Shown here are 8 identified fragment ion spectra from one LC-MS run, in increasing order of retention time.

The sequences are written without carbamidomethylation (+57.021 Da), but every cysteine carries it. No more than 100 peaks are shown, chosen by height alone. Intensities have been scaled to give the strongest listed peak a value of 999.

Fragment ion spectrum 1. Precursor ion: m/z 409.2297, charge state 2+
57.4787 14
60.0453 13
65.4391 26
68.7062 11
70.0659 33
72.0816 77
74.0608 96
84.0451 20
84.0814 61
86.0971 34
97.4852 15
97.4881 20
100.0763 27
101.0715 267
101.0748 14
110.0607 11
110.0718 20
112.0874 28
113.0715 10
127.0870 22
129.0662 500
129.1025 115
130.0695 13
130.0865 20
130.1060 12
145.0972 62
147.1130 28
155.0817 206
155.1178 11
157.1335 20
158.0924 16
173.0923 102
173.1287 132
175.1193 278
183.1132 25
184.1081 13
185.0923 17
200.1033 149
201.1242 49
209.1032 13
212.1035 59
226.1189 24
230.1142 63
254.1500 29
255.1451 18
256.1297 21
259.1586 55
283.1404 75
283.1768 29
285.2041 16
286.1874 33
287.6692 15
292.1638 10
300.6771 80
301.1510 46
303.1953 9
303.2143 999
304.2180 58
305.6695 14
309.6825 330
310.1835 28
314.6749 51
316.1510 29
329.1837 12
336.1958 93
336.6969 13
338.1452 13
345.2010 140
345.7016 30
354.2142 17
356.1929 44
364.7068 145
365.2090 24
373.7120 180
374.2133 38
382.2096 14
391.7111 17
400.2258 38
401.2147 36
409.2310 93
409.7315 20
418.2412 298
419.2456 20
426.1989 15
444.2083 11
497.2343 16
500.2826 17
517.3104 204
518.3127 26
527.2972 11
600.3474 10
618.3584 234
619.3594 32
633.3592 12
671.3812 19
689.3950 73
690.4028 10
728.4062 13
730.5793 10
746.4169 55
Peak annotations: y1 at 175.1193, y2 at 303.2143, y3 at 418.2412, y4 at 517.3104, y4²⁺ at 259.1586, y5 at 618.3584, y5²⁺ at 309.6825, y6 at 689.3950, y6²⁺ at 345.2010, y7 at 746.4169, y7²⁺ at 373.7120, b2 at 129.0662, b3 at 200.1033, b4 at 301.1510, y1-NH3 at 158.0924, y2-H2O at 285.2041, y2-NH3 at 286.1874, y3-NH3 at 401.2147, y4-NH3 at 500.2826, y5-H2O at 600.3474, y5-H2O²⁺ at 300.6771, y6-H2O at 671.3812, y6-H2O²⁺ at 336.1958, y7-H2O at 728.4062, y7-H2O²⁺ at 364.7068, b4-H2O at 283.1404, b5-H2O at 382.2096, b6-H2O at 497.2343, a2 at 101.0715, prec²⁺ at 409.2310, internal AT-CO at 145.0972, internal AT-H2O at 155.0817, internal AT at 173.0923, internal TV-CO at 173.1287, internal TV-H2O at 183.1132, internal TV at 201.1242, internal GAT-H2O at 212.1035, internal GAT at 230.1142, internal TVD at 316.1510, internal GATV at 329.1837, immonium V at 72.0816, immonium T at 74.0608, immonium K-NH3 at 84.0814, immonium R-NH3 at 112.0874, b2 13C at 130.0695, y2 13C at 304.2180, y5²⁺ 13C at 310.1835, y6-H2O²⁺ 13C at 336.6969, y6²⁺ 13C at 345.7016, y7-H2O²⁺ 13C at 365.2090, y7²⁺ 13C at 374.2133, prec²⁺ 13C at 409.7315, y3 13C at 419.2456, y4 13C at 518.3127, y5 13C at 619.3594, y6 13C at 690.4028
Possible peptides:
- AGATVDKR | very strong
Chemical formula: C33H60N12O12

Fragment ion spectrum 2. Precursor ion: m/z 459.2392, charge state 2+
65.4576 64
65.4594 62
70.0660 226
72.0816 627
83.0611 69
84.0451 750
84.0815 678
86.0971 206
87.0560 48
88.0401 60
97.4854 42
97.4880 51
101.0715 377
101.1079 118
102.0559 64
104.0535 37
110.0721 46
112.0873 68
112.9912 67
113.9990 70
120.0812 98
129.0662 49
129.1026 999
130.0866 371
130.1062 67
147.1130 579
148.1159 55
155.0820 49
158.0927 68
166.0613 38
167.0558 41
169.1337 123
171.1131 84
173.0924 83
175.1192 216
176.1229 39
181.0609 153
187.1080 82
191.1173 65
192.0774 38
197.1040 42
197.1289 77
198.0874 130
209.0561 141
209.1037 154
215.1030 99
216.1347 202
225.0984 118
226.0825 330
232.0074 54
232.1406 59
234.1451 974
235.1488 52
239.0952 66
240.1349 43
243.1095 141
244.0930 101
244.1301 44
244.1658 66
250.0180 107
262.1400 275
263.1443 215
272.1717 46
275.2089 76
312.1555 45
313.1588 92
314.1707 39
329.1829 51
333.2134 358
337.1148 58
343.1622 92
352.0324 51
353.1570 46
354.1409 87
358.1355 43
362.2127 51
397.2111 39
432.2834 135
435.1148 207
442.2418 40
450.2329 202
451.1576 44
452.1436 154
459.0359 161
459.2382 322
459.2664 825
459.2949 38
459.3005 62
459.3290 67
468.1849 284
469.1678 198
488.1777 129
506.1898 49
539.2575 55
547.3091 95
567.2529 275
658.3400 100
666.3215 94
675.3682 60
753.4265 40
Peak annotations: y1 at 147.1130, y2 at 234.1451, y3 at 333.2134, y4 at 432.2834, y5 at 547.3091, y6 at 675.3682, b2 at 243.1095, y1-H2O at 129.1026, y1-NH3 at 130.0866, y2-H2O at 216.1347, y6-NH3 at 658.3400, y6-H2O²⁺ at 329.1829, b2-H2O at 225.0984, b2-NH3 at 226.0825, b3-H2O at 353.1570, b3-NH3 at 354.1409, b4-H2O at 468.1849, b4-NH3 at 469.1678, b5-H2O at 567.2529, b6-H2O at 666.3215, a1 at 101.0715, prec-H2O²⁺ at 450.2329, prec²⁺ at 459.2382, internal VS at 187.1080, internal DV at 215.1030, internal QD at 244.0930, internal DVV at 314.1707, internal QDV at 343.1622, internal NQD at 358.1355, immonium V at 72.0816, immonium Q-NH3 at 84.0451, immonium K-NH3 at 84.0815, immonium N at 87.0560, immonium D at 88.0401, immonium K at 101.1079, y1-H2O 13C at 130.1062, y1 13C at 148.1159, y2 13C at 235.1488
Possible peptides:
- QNQDVVSK | very strong
Chemical formula: C37H64N12O15

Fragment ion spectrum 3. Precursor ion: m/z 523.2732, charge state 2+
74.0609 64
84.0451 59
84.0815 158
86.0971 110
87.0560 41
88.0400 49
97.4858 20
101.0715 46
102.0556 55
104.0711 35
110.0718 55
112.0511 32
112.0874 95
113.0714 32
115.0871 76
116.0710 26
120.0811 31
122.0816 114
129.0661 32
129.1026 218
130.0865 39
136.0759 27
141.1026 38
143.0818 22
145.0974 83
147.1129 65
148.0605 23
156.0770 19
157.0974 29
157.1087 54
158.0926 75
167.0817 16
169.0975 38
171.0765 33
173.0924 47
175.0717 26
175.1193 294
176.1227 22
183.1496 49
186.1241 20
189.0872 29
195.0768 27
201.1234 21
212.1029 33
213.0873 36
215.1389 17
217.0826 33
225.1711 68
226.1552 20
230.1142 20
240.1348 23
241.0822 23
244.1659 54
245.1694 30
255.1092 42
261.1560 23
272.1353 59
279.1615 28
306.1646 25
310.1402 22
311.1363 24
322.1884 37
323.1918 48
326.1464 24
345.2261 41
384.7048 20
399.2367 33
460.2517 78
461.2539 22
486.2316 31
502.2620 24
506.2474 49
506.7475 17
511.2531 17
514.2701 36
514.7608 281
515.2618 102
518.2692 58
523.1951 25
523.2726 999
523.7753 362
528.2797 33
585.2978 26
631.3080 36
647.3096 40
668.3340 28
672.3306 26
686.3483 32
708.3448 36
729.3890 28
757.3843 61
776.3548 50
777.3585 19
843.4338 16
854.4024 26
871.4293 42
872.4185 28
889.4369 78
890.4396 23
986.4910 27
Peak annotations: y1 at 175.1193, y5 at 518.2692, y6 at 647.3096, y7 at 776.3548, y8 at 889.4369, b3 at 399.2367, b4 at 528.2797, b5 at 585.2978, b6 at 686.3483, b7 at 757.3843, b8 at 871.4293, y1-H2O at 157.1087, y1-NH3 at 158.0926, y2-NH3 at 272.1353, y8-NH3 at 872.4185, b4-NH3 at 511.2531, b6-H2O at 668.3340, b8-NH3 at 854.4024, a7 at 729.3890, a8 at 843.4338, prec-H2O²⁺ at 514.2701, prec-NH3²⁺ at 514.7608, prec²⁺ at 523.2726, internal GTA-H2O at 212.1029, internal GTA at 230.1142, immonium T at 74.0609, immonium E-H2O at 84.0451, immonium L/I at 86.0971, immonium N at 87.0560, immonium E at 102.0556, immonium R-NH3 at 112.0874, y1 13C at 176.1227, prec-NH3²⁺ 13C at 515.2618, prec²⁺ 13C at 523.7753, y7 13C at 777.3585, y8 13C at 890.4396
Possible peptides:
- RIEEGTANR | very strong
Chemical formula: C41H72N16O16

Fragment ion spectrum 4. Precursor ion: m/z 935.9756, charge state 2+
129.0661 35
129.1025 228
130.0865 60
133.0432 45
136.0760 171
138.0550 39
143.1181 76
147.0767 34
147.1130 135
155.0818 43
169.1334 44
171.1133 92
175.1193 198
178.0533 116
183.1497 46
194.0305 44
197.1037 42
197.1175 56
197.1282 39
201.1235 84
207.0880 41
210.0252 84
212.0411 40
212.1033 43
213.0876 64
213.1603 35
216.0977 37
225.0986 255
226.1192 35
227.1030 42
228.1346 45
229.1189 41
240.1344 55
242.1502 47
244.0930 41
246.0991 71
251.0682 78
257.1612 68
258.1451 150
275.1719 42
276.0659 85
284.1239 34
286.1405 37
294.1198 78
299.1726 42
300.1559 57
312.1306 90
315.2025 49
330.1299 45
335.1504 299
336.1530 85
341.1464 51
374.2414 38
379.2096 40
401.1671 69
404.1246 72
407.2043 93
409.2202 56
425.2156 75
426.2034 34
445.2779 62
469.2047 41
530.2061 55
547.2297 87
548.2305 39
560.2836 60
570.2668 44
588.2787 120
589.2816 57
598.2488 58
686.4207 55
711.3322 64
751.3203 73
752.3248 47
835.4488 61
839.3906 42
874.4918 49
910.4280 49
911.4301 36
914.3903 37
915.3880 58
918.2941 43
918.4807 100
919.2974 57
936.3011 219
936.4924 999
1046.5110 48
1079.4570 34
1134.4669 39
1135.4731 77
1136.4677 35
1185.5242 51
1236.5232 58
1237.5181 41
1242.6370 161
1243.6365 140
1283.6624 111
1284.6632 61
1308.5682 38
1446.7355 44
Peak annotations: y1 at 147.1130, y2 at 275.1719, y3 at 374.2414, y4 at 445.2779, y6 at 686.4207, y11 at 1283.6624, y12 at 1446.7355, b2 at 225.0986, b3 at 312.1306, b4 at 425.2156, b5 at 588.2787, b10 at 1185.5242, y1-H2O at 129.1025, y1-NH3 at 130.0865, y2-H2O at 257.1612, y2-NH3 at 258.1451, b2-H2O at 207.0880, b3-H2O at 294.1198, b4-H2O at 407.2043, b5-H2O at 570.2668, a2 at 197.1037, a5 at 560.2836, internal QAV at 299.1726, internal PNE at 341.1464, internal PNEQ at 469.2047, internal PNEQE at 598.2488, internal PNEQEL at 711.3322, immonium Y at 136.0760, b5 13C at 589.2816, y11 13C at 1284.6632
Possible peptides:
- HSSIYPNEQELQAVQK | very strong
Chemical formula: C81H127N23O28

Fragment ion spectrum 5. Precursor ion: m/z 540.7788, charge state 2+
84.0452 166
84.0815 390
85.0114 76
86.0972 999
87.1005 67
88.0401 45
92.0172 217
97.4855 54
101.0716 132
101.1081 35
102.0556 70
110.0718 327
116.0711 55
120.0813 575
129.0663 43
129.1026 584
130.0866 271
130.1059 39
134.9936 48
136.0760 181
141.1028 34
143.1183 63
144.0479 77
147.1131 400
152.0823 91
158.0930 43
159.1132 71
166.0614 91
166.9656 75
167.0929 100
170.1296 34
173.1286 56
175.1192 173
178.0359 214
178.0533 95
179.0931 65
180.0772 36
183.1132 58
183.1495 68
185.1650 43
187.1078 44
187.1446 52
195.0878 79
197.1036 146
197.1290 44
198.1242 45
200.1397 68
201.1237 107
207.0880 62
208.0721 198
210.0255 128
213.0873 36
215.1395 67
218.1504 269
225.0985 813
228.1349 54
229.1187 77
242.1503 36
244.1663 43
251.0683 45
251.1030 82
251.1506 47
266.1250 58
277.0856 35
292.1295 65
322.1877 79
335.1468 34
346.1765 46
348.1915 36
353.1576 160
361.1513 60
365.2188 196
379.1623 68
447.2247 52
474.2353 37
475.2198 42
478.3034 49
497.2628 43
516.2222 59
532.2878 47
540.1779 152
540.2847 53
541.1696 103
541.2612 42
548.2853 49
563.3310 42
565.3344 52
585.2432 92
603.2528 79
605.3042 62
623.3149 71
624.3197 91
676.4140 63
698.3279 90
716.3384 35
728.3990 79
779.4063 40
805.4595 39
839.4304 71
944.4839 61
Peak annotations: y1 at 147.1131, y2 at 218.1504, y3 at 365.2188, y4 at 478.3034, y5 at 565.3344, y6 at 728.3990, y8²⁺ at 497.2628, b2 at 225.0985, b3 at 353.1576, b4 at 516.2222, b5 at 603.2528, b6 at 716.3384, y1-H2O at 129.1026, y1-NH3 at 130.0866, y2-H2O at 200.1397, y2-NH3 at 201.1237, y3-NH3 at 348.1915, y7-NH3 at 839.4304, b2-H2O at 207.0880, b3-H2O at 335.1468, b5-H2O at 585.2432, b6-H2O at 698.3279, a2 at 197.1036, internal YS at 251.1030, internal HQ at 266.1250, internal QY at 292.1295, internal QYS-H2O at 361.1513, internal QYS at 379.1623, immonium Q-NH3 at 84.0452, immonium K-NH3 at 84.0815, immonium L/I at 86.0972, immonium Q at 101.0716, immonium K at 101.1081, immonium H at 110.0718, immonium F at 120.0813, immonium Y at 136.0760, immonium L/I 13C at 87.1005, y1-H2O 13C at 130.1059
Possible peptides:
- SHQYSIFAK | very strong
Chemical formula: C50H73N13O14

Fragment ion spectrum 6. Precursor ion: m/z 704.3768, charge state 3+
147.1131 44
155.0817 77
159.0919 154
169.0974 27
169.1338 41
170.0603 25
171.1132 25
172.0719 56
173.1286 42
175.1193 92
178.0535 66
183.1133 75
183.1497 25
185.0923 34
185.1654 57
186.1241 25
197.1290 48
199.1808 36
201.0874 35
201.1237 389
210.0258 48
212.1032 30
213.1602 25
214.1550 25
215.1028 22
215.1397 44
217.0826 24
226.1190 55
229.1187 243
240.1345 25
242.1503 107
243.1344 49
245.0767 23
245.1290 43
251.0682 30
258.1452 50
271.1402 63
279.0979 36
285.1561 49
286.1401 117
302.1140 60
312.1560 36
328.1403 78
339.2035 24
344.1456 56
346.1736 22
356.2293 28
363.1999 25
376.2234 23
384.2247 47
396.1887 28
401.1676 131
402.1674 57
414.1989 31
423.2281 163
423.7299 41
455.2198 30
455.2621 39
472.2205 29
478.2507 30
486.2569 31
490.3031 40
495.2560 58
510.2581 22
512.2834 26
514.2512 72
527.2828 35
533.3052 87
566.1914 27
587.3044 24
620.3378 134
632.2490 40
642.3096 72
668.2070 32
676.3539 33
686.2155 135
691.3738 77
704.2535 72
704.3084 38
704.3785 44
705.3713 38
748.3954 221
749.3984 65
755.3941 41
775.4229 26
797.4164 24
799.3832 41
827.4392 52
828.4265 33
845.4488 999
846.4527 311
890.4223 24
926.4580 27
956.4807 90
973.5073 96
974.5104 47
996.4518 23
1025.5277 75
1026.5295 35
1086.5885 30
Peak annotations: y1 at 175.1193, y3 at 363.1999, y5 at 533.3052, y6 at 620.3378, y7 at 691.3738, y8 at 748.3954, y9 at 845.4488, y9²⁺ at 423.2281, y10 at 973.5073, y11 at 1086.5885, b2 at 229.1187, b3 at 286.1401, b4 at 401.1676, b5 at 514.2512, b6 at 642.3096, b7 at 755.3941, b9 at 926.4580, b10 at 1025.5277, y3-NH3 at 346.1736, y9-H2O at 827.4392, y9-NH3 at 828.4265, y10-NH3 at 956.4807, y10-H2O²⁺ at 478.2507, a2 at 201.1237, a3 at 258.1452, a5 at 486.2569, prec³⁺ at 704.3785, internal PG at 155.0817, internal IG at 171.1132, internal GN at 172.0719, internal VL-CO at 185.1654, internal LT-H2O at 197.1290, internal VL at 213.1602, internal IQ-CO at 214.1550, internal LT at 215.1397, internal QP at 226.1190, internal IQ at 242.1503, internal GNV at 271.1402, internal IGN at 285.1561, internal LQP at 339.2035, internal IGNV at 384.2247, internal GDIQ at 414.1989, internal NVLQ at 455.2621, b4 13C at 402.1674, y9²⁺ 13C at 423.7299, y8 13C at 749.3984, y9 13C at 846.4527, y10 13C at 974.5104, b10 13C at 1026.5295
Possible peptides:
- DIGDIQIGNVLQPGASGLTSR | very strong
Chemical formula: C89H151N27O32

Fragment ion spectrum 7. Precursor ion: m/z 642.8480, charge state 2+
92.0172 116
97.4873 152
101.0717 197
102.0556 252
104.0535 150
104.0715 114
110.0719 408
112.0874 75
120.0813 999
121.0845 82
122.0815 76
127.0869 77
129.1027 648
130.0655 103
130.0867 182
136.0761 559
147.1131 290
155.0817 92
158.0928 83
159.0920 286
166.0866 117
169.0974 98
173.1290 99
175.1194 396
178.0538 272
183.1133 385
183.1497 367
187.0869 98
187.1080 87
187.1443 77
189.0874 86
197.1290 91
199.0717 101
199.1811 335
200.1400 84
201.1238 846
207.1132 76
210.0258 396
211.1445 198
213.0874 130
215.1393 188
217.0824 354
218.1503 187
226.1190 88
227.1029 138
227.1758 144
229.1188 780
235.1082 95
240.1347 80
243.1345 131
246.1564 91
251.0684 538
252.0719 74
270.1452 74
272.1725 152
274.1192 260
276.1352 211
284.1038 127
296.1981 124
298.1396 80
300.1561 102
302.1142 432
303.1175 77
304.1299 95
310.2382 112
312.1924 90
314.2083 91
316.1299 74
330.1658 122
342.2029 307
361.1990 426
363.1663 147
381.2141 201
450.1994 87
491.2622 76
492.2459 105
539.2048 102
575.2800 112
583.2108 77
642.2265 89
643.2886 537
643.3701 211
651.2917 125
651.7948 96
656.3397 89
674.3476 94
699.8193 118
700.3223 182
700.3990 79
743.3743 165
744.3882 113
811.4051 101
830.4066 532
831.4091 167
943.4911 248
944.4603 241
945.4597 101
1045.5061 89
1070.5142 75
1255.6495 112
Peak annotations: y1 at 147.1131, y2 at 218.1503, y3 at 381.2141, y5 at 656.3397, y6 at 743.3743, y7 at 830.4066, y8 at 943.4911, b2 at 229.1188, b3 at 342.2029, y1-H2O at 129.1027, y1-NH3 at 130.0867, y2-H2O at 200.1400, y4-H2O at 491.2622, y4-NH3 at 492.2459, a2 at 201.1238, a3 at 314.2083, internal SFQ at 363.1663, internal SSFQ at 450.1994, immonium Q at 101.0717, immonium F at 120.0813, immonium Y at 136.0761, immonium F 13C at 121.0845, y7 13C at 831.4091
Possible peptides:
- LDILSSFQYAK | very strong
Chemical formula: C60H93N13O18

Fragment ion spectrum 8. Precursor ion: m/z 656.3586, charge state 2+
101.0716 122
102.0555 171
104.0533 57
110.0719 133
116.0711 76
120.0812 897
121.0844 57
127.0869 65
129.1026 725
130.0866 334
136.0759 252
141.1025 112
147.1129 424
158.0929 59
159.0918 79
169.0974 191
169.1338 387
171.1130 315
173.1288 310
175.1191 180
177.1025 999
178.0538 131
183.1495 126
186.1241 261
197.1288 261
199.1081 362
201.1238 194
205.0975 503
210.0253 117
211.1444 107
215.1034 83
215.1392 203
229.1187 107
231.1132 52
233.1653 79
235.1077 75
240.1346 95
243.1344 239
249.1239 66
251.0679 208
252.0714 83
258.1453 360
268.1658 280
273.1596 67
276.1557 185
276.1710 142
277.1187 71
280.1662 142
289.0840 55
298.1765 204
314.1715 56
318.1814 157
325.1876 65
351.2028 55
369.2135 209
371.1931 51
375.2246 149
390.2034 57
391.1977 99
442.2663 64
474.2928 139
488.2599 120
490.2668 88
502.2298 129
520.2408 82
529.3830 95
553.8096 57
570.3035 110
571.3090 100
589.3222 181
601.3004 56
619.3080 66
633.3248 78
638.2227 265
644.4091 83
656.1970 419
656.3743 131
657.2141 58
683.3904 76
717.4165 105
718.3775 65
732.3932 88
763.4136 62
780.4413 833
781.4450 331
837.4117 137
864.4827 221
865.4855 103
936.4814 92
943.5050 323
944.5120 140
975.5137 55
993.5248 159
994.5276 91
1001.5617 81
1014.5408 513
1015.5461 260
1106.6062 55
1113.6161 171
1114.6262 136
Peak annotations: y1 at 175.1191, y4 at 570.3035, y5 at 683.3904, y6 at 780.4413, y7 at 943.5050, y8 at 1014.5408, y9 at 1113.6161, b2 at 199.1081, b3 at 298.1765, b4 at 369.2135, y1-NH3 at 158.0929, y6-NH3 at 763.4136, b3-H2O at 280.1662, b4-H2O at 351.2028, a2 at 171.1130, internal PVA at 268.1658, immonium F at 120.0812, immonium Y at 136.0759, immonium F 13C at 121.0844, y6 13C at 781.4450, y7 13C at 944.5120, y8 13C at 1015.5461, y9 13C at 1114.6262
Possible peptides:
- TPVAYPIFTFR | very strong
Chemical formula: C65H94N14O15

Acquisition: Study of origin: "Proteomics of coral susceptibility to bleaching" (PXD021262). The sample: organism: Montipora capitata; material: coral tissue and skeletal matrix. Enzyme used for proteolysis: trypsin. Note that the data were acquired on Q Exactive with HCD fragmentation.